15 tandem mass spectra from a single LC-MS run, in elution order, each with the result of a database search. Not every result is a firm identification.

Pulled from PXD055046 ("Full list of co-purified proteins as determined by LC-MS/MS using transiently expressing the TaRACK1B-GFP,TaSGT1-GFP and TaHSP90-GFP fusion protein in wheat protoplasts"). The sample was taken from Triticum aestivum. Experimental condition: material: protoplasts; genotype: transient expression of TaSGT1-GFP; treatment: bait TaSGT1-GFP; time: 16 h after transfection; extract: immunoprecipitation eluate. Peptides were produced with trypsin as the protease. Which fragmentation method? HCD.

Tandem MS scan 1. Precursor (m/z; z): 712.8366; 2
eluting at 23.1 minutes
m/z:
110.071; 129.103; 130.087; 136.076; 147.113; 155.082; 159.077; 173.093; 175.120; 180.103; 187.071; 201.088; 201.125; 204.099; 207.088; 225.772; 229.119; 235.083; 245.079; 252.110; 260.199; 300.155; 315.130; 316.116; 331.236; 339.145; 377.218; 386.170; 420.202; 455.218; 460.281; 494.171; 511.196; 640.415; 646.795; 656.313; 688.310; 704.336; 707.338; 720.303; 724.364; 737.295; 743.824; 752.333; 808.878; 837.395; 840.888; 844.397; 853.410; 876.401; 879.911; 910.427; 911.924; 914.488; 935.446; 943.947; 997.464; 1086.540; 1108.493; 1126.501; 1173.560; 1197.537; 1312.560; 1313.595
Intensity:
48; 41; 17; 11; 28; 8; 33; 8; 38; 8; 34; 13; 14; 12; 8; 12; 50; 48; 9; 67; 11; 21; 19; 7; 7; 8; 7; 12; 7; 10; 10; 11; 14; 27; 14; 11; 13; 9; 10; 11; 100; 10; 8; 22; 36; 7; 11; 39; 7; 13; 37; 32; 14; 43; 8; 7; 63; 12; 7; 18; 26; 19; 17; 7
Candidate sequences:
1. NHSGDPEIDEALK, probability 99%
Monoisotopic mass: 1423.6579 Da
Intensity explained: 33%
Observed mass: 1423.659 Da
Fragment annotation: imm(H) 110.07 | y1-H2O 129.10 | y1-NH3 130.09 | y1 147.11 | b2-NH3 235.08 | b2 252.11 | y2 260.20 | internal DEA 316.12 | y3 331.24 | b3 339.15 | internal DPEI 455.22 | y4 460.28 | b5-NH3 494.17 | b5 511.20 | p-NH3++ 704.34 | b7 737.30 | y8 914.49 | y10 1086.54 | y11 1173.56

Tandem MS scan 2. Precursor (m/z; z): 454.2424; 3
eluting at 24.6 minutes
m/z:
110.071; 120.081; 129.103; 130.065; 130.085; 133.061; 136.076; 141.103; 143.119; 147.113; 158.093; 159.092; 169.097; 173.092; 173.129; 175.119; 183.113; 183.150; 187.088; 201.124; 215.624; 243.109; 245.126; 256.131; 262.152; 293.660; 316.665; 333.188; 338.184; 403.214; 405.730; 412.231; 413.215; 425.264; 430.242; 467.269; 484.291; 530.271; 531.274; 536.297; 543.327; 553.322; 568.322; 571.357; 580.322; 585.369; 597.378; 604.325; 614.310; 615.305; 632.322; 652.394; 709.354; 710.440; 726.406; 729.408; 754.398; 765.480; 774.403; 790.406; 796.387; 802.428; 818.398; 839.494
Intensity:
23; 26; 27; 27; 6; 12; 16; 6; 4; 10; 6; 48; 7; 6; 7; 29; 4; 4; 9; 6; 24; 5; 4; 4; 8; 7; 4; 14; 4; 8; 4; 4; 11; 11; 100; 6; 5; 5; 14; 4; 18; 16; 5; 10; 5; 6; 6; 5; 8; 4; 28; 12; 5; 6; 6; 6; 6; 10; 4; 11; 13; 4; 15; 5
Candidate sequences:
1. RVM[Oxidation]QTWLPASR, probability 99%
Monoisotopic mass: 1359.7081 Da
Intensity explained: 56%
Observed mass: 1359.705 Da
Fragment annotation: b2-NH3++ 120.08 | internal PA-CO 141.10 | y1-NH3 158.09 | imm(W) 159.09 | internal PA 169.10 | y1 175.12 | y4++ 215.62 | y2-NH3 245.13 | internal PAS 256.13 | y2 262.15 | b5++ 316.67 | y3 333.19 | b3 403.21 | y4-H2O 412.23 | y4-NH3 413.22 | y4 430.24 | b4 531.27 | y5 543.33 | b5-CH4SO 568.32 | a5 604.33 | b5-H2O 614.31 | b5 632.32 | y6 729.41 | b6-CH4SO 754.40 | a6 790.41 | b6 818.40
Another precursor seems to contribute: KLNQILVQHIR/3 at m/z 454.62, with y3 425.26 | b4 484.29 | y4 553.32 | b5 597.38 | y5 652.39 | y6 765.48

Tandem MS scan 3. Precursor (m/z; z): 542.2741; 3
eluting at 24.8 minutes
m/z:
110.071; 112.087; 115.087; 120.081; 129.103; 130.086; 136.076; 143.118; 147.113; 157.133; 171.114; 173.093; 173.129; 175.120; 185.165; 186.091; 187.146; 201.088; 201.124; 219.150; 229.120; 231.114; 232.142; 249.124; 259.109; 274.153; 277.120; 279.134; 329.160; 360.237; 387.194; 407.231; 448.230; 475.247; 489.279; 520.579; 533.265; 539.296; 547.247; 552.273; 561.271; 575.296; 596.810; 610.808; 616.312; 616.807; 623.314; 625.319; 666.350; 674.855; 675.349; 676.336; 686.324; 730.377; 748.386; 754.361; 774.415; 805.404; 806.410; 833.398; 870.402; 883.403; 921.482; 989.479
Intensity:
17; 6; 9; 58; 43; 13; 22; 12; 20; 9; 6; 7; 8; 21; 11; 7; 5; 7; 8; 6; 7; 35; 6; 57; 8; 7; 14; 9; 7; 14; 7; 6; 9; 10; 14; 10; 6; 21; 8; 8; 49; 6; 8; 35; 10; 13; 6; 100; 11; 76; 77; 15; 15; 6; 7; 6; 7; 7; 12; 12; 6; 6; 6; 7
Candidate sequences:
1. EFVGDRFVGEEGRK, probability 99%
Monoisotopic mass: 1623.8005 Da
Intensity explained: 58%
Observed mass: 1623.800 Da
Fragment annotation: imm(R-NH3) 112.09 | imm(F) 120.08 | y1-H2O 129.10 | y1-NH3 130.09 | y1 147.11 | a2 249.12 | b2-H2O 259.11 | b2 277.12 | internal GDR 329.16 | y3 360.24 | y4 489.28 | y9++ 539.30 | y10++ 596.81 | y11-H2O++ 616.31 | y11-NH3++ 616.81 | y11++ 625.32 | y12++ 674.86 | y6 675.35 | b6-H2O 686.32 | y13++ 748.39 | y7 774.42 | b7-H2O 833.40 | y8 921.48 | b9-H2O 989.48

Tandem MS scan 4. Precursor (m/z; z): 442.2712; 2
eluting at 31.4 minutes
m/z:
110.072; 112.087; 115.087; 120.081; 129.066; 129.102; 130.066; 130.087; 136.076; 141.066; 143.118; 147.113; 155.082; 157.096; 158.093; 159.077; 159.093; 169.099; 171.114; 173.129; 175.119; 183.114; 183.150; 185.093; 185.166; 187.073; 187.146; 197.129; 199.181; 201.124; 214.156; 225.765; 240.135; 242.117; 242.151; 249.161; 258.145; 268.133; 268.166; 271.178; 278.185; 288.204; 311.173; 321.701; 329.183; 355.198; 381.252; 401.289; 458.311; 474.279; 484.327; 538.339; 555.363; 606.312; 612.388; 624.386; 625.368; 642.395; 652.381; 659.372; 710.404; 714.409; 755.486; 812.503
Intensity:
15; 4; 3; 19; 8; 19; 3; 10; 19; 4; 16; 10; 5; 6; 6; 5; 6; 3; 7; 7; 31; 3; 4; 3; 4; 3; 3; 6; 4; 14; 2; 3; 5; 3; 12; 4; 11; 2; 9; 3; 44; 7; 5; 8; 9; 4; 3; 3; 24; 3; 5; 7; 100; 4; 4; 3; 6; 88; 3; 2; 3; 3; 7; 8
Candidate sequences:
1. AGISPGLIR, probability 99%
Monoisotopic mass: 882.5287 Da
Intensity explained: 73%
Observed mass: 882.528 Da
Fragment annotation: imm(R-NH3) 112.09 | b2 129.07 | internal GI-CO 143.12 | internal PG 155.08 | internal SP-CO 157.10 | y1-NH3 158.09 | internal GI 171.11 | internal IS-CO 173.13 | y1 175.12 | internal IS-H2O 183.11 | internal SP 185.09 | internal IS 201.12 | a3 214.16 | internal GIS-H2O 240.14 | b3 242.15 | internal GIS 258.15 | internal PGL 268.17 | y2-NH3 271.18 | y5++ 278.19 | y2 288.20 | b4-H2O 311.17 | y6++ 321.70 | b4 329.18 | internal GISP 355.20 | internal PGLI 381.25 | y3 401.29 | y4 458.31 | y5-NH3 538.34 | y5 555.36 | y6-H2O 624.39 | y6-NH3 625.37 | y6 642.40 | y7 755.49 | y8 812.50

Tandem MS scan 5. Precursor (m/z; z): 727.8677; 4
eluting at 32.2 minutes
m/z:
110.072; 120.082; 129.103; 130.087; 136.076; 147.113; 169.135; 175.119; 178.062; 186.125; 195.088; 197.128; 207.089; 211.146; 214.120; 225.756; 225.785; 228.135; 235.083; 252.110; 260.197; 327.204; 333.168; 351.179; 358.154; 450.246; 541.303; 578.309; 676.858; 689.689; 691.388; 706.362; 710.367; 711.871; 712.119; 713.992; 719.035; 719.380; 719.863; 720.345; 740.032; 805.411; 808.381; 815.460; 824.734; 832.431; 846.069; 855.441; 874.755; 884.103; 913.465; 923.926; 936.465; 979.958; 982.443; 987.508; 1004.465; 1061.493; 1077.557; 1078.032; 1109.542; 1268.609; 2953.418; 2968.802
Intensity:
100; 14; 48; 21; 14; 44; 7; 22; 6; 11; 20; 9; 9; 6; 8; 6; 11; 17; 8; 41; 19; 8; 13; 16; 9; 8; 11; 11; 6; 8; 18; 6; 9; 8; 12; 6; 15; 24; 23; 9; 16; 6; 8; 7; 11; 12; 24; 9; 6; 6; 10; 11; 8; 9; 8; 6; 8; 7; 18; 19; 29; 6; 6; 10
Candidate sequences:
1. HNVVQLPM[Oxidation]AGHHAQEDRGEELGNIIK, probability 90%
Monoisotopic mass: 2907.4410 Da
Intensity explained: 56%
Observed mass: 2907.442 Da
Fragment annotation: imm(H) 110.07 | y1-H2O 129.10 | y1-NH3 130.09 | y1 147.11 | internal NV-CO 186.13 | internal GH 195.09 | internal LP 211.15 | internal NV 214.12 | internal VQ 228.14 | b2-NH3 235.08 | b2 252.11 | y2 260.20 | internal VVQ 327.20 | b3-H2O 333.17 | b3 351.18 | b4 450.25 | b5 578.31 | b6 691.39 | p-CH4SO++++ 711.87 | p-CH4SO++++ isotope 712.12 | y20+++ 740.03 | b23+++ 846.07 | y18++ 987.51 | y20++ 1109.54 | b23++ 1268.61

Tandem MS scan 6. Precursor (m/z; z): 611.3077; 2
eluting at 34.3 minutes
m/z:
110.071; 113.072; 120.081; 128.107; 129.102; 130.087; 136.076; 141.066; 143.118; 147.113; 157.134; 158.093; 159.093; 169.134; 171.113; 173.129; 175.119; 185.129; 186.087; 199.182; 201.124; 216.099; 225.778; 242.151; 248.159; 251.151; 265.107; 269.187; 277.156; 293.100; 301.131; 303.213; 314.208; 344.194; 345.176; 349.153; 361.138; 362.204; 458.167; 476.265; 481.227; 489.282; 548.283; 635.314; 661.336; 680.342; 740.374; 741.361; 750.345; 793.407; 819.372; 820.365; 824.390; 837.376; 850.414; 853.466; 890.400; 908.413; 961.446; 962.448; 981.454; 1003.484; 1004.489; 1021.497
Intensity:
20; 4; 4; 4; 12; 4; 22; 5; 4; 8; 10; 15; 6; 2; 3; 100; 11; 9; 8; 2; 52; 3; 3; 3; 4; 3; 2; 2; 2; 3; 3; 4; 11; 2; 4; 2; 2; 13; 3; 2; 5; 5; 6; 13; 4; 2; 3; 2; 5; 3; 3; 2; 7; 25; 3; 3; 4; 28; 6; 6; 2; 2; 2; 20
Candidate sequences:
1. SILASDSWNTK, probability 99%
Monoisotopic mass: 1220.6037 Da
Intensity explained: 65%
Observed mass: 1220.601 Da
Fragment annotation: y1-H2O 129.10 | y1-NH3 130.09 | y1 147.11 | internal LA-CO 157.13 | imm(W) 159.09 | a2 173.13 | internal LA 185.13 | b2 201.12 | internal NT 216.10 | y2 248.16 | internal WN 301.13 | b3 314.21 | y3-H2O 344.19 | y3-NH3 345.18 | internal ASDS 361.14 | y3 362.20 | y4 548.28 | y5 635.31 | y6 750.35 | y7-H2O 819.37 | y7 837.38 | y8-H2O 890.40 | y8 908.41 | y9-H2O 1003.48 | y9-H2O isotope 1004.49 | y9 1021.50
Another precursor seems to contribute: AVAMSATDGLMR/2 at m/z 611.80, with b2 171.11 | y1 175.12 | b3 242.15 | y4 476.27 | y8 850.41 | y9 981.45

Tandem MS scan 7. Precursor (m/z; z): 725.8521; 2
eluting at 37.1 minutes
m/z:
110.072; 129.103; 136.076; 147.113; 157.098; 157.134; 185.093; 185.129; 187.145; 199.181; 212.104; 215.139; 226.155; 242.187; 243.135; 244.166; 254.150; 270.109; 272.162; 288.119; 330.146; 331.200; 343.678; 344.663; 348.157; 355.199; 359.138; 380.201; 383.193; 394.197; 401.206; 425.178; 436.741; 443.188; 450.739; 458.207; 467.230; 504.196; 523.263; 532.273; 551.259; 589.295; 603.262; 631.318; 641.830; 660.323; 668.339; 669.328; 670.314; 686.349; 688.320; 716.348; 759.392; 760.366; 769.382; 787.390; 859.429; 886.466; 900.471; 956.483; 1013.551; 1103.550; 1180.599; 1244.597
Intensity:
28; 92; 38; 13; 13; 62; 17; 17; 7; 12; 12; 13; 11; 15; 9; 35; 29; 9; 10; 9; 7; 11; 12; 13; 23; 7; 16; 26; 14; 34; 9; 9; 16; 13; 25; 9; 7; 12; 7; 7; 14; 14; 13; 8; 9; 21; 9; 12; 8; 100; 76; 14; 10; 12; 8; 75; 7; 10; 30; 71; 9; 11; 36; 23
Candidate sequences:
1. SPYFPVEAAGQER, probability 99%
Monoisotopic mass: 1449.6888 Da
Intensity explained: 16%
Observed mass: 1449.690 Da
Fragment annotation: imm(Y) 136.08 | a2 157.10 | b2 185.09 | b3-H2O 330.15 | b3 348.16 | y6 631.32 | y7 760.37 | y8 859.43 | y9 956.48 | y10 1103.55

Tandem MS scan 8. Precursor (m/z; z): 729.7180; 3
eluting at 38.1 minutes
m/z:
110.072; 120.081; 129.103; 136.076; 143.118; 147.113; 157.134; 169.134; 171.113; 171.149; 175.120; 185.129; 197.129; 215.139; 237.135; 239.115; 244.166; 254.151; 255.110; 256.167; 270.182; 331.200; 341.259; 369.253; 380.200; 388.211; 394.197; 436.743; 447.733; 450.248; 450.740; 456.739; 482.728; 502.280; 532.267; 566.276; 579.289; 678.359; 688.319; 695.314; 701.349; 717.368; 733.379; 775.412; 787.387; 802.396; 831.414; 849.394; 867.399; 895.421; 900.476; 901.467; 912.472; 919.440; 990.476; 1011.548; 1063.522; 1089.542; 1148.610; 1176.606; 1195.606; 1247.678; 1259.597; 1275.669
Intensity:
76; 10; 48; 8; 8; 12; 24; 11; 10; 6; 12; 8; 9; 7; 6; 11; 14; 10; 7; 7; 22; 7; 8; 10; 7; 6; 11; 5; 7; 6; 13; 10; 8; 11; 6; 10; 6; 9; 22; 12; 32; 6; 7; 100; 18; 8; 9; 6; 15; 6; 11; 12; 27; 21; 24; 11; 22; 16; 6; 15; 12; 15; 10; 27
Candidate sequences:
1. DRPPNDATPVIVHPVEFAGR, probability 99%
Monoisotopic mass: 2186.1232 Da
Intensity explained: 49%
Observed mass: 2186.132 Da
Fragment annotation: imm(H) 110.07 | imm(F) 120.08 | internal PV-CO 169.13 | y1 175.12 | internal PV 197.13 | internal VH 237.14 | b2-NH3 255.11 | y7++ 388.21 | y8-H2O++ 447.73 | y4 450.25 | y8++ 456.74 | b9++ 482.73 | b10++ 532.27 | y5 579.29 | y6 678.36 | b6 695.31 | y7 775.41 | b8-H2O 849.39 | b8 867.40 | y17-NH3++ 901.47 | y8 912.47 | y9 1011.55 | b10 1063.52 | a11 1148.61 | b11 1176.61 | a12 1247.68 | b12 1275.67

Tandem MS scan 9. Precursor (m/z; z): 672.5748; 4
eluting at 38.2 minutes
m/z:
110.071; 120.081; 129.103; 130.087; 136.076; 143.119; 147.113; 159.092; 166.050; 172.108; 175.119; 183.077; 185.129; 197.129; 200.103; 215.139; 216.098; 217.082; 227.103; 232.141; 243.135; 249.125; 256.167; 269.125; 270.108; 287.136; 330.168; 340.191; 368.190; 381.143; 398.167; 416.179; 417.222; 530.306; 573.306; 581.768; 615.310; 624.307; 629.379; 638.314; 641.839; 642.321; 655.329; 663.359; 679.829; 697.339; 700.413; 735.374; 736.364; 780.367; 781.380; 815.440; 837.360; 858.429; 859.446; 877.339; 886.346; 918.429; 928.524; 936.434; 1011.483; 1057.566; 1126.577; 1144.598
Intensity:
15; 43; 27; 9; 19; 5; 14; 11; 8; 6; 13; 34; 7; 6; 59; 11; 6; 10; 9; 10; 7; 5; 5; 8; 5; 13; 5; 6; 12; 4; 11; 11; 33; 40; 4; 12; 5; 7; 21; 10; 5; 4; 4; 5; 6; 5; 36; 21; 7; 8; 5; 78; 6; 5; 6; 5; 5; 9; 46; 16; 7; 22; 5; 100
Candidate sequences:
1. AFHEQHSVPEITNSVFEPSSVM[Oxidation]AK, probability 90%
Monoisotopic mass: 2686.2697 Da
Intensity explained: 22%
Observed mass: 2686.270 Da
Fragment annotation: imm(H) 110.07 | imm(F) 120.08 | y1-H2O 129.10 | y1-NH3 130.09 | y1 147.11 | y7++ 368.19 | b10++ 581.77 | y6 638.31 | b12-H2O++ 679.83 | y7 735.37 | b14-H2O++ 780.37 | b7 837.36 | b8-H2O 918.43 | b8 936.43 | y9 1011.48
Another precursor seems to contribute: AQSEIDAVLGQGR/2 at m/z 672.35, with y1 175.12 | b2 200.10 | y2 232.14 | b3 287.14 | b4 416.18 | y4 417.22 | y5 530.31 | y6 629.38 | y7 700.41 | y8 815.44 | y9 928.52 | y10 1057.57 | y11 1144.60

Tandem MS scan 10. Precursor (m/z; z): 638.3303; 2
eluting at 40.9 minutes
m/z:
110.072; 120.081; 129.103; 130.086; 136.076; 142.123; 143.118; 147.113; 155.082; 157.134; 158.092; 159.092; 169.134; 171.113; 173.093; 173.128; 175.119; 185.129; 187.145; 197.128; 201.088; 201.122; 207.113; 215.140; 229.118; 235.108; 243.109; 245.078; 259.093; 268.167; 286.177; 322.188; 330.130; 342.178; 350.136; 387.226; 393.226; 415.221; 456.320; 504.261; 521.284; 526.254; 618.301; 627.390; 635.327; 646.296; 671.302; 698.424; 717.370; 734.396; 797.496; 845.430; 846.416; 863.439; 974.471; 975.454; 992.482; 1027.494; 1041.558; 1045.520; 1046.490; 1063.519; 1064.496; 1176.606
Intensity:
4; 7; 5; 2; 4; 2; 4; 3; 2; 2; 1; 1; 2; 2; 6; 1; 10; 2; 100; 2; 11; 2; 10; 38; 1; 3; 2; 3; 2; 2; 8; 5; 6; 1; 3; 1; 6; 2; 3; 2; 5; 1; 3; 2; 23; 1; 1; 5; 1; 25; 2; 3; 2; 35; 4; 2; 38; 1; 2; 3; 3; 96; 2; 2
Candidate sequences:
1. SFDEVAGNPLVK, probability 90%
Monoisotopic mass: 1274.6507 Da
Intensity explained: 10%
Observed mass: 1274.646 Da
Fragment annotation: imm(F) 120.08 | y1-H2O 129.10 | y1-NH3 130.09 | y1 147.11 | a2 207.11 | b2 235.11 | b3 350.14 | y4 456.32 | y10++ 521.28 | y6 627.39 | y7 698.42 | y8 797.50 | y10 1041.56
Another precursor seems to contribute: TLAEEVNQAFR/2 at m/z 639.33, with y1 175.12 | b2 215.14 | b3 286.18 | y2 322.19 | y3 393.23 | b4 415.22 | y5 635.33 | y6 734.40 | y7 863.44 | y8 992.48 | y9 1063.52 | y10 1176.61

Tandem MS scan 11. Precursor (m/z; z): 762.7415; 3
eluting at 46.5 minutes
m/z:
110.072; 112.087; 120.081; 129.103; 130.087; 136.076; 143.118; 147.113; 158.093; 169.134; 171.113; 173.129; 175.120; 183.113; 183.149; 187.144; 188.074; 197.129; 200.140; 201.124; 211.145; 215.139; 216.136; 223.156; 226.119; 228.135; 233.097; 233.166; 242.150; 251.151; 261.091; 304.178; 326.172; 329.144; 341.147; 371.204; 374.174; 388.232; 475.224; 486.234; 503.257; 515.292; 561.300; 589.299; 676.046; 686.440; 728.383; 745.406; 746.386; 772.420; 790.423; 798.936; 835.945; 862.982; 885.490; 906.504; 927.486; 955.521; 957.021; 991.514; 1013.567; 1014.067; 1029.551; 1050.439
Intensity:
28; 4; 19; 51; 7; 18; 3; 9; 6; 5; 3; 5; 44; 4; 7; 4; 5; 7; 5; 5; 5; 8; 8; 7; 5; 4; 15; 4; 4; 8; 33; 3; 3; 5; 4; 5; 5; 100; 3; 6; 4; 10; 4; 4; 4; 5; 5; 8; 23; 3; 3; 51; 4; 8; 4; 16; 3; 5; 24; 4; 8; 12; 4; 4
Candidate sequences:
1. MEITSKPIELDEVDREIIR, probability 90%
Monoisotopic mass: 2285.1937 Da
Intensity explained: 37%
Observed mass: 2285.203 Da
Fragment annotation: imm(R-NH3) 112.09 | y1-NH3 158.09 | y1 175.12 | a2 233.10 | b2 261.09 | internal VDR 371.20 | b3 374.17 | b4 475.22 | y8++ 515.29 | y17+++ 676.05 | y5 686.44 | y13-NH3++ 790.42 | y13++ 798.94 | y14++ 862.98 | y15++ 906.50 | y16++ 957.02 | y17++ 1013.57 | y17++ isotope 1014.07

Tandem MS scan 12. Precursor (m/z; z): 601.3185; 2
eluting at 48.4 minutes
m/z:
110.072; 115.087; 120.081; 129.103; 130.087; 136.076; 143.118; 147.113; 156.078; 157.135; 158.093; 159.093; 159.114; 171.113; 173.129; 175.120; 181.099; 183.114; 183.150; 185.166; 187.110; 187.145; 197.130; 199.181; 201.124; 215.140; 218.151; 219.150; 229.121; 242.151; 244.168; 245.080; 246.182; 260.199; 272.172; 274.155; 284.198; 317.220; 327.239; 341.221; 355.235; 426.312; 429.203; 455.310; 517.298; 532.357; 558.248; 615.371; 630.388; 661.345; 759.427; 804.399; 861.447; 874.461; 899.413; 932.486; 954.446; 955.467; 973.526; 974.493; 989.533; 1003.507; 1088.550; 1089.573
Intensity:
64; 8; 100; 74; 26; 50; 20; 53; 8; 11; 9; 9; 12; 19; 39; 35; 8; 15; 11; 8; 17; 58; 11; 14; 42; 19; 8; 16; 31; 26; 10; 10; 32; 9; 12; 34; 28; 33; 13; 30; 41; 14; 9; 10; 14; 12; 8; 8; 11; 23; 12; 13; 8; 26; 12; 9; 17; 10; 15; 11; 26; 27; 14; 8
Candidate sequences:
1. IDVDELAEVAK, probability 99%
Monoisotopic mass: 1200.6238 Da
Intensity explained: 27%
Observed mass: 1200.622 Da
Fragment annotation: y1-H2O 129.10 | y1-NH3 130.09 | y1 147.11 | a2 201.12 | y2 218.15 | b2 229.12 | y3 317.22 | internal DELA 429.20 | y5 517.30 | y6 630.39 | y7 759.43 | y8 874.46 | y9 973.53 | y10 1088.55

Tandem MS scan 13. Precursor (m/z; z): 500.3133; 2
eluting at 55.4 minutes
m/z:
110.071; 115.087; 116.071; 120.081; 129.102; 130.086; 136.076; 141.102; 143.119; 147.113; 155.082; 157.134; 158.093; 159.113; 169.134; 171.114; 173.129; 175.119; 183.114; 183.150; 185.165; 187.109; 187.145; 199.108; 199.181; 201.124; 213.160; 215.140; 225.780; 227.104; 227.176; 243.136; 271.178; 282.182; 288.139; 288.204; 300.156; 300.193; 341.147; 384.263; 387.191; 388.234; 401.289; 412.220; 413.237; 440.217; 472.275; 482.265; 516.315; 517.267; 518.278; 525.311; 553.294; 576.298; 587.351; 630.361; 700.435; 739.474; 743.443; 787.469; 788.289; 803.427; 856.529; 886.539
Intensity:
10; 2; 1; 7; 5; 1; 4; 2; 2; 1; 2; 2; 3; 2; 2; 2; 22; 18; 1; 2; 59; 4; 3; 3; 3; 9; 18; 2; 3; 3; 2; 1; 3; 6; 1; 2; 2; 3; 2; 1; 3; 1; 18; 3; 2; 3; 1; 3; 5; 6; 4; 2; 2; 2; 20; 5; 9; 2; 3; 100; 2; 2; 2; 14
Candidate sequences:
1. IVSIADLIR, probability 99%
Monoisotopic mass: 998.6124 Da
Intensity explained: 76%
Observed mass: 998.612 Da
Fragment annotation: y1-NH3 158.09 | internal VS-CO 159.11 | internal SI-CO 173.13 | y1 175.12 | internal SI-H2O 183.11 | a2 185.17 | internal VS 187.11 | internal LI-CO 199.18 | internal SI 201.12 | b2 213.16 | internal LI 227.18 | y2-NH3 271.18 | b3-H2O 282.18 | y2 288.20 | internal IAD 300.16 | b3 300.19 | y3-NH3 384.26 | internal SIAD 387.19 | y3 401.29 | y4 516.32 | y5 587.35 | y6 700.44 | y7 787.47 | y8 886.54

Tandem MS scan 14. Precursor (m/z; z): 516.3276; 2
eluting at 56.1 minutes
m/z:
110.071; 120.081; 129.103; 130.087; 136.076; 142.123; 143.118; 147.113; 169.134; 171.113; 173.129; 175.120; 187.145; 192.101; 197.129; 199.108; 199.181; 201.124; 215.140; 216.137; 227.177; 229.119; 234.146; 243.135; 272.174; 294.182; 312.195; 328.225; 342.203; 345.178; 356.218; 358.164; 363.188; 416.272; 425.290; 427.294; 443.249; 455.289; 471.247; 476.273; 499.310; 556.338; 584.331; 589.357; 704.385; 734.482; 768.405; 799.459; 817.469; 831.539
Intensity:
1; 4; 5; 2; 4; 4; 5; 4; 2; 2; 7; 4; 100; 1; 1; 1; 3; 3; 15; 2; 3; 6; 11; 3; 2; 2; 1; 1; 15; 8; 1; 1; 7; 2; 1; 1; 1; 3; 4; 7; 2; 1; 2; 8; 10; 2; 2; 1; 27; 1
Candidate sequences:
1. SIPTILIFK, probability 75%
2. LEIVGLLFK, probability 15%
More than one peptide fits the precursor and some of the fragments.
Observed mass: 1030.641 Da
Fragment annotation (first sequence): imm(F) 120.08 | y1-H2O 129.10 | y1-NH3 130.09 | y1 147.11 | a2 173.13 | b2 201.12 | y2 294.18 | y7++ 416.27 | y6 734.48 | y7 831.54
Another precursor seems to contribute: TILDLLESK/2 at m/z 516.30, with b2 215.14 | y2 234.15 | b3 328.23 | y3 363.19 | b4 443.25 | y4 476.27 | b5 556.34 | y5 589.36 | y6 704.39 | y7 817.47

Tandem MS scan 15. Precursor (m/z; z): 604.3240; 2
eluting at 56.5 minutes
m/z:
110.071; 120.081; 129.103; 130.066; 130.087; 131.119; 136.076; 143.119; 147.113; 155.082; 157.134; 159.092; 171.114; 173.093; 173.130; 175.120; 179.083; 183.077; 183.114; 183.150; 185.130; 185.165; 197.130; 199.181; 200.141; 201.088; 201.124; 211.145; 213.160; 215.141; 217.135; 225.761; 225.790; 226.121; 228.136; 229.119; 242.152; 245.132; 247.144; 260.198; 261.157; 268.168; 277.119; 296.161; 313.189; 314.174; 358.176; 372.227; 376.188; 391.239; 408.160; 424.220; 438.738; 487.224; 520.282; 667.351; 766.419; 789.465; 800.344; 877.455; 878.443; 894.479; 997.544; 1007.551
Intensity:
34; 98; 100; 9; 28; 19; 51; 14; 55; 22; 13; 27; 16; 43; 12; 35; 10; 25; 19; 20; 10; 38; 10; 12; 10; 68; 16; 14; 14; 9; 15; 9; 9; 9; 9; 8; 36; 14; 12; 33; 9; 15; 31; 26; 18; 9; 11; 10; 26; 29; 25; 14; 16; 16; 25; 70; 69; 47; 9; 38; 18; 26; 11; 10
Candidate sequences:
1. EALQVFEMLK, probability 99%
Monoisotopic mass: 1206.6318 Da
Intensity explained: 62%
Observed mass: 1206.633 Da
Fragment annotation: imm(F) 120.08 | y1-H2O 129.10 | y1-NH3 130.09 | y1 147.11 | internal AL-CO 157.13 | a2 173.09 | b2-H2O 183.08 | internal AL 185.13 | internal QV-CO 200.14 | b2 201.09 | internal QV 228.14 | internal LQ 242.15 | internal ML 245.13 | internal VF 247.14 | y2 260.20 | internal FE 277.12 | b3-H2O 296.16 | internal ALQ 313.19 | b3 314.17 | internal VFE-H2O 358.18 | internal VFE 376.19 | y3 391.24 | internal FEM 408.16 | b4-H2O 424.22 | y7-H2O++ 438.74 | y4 520.28 | y5 667.35 | y6 766.42 | y7-NH3 877.46 | y7 894.48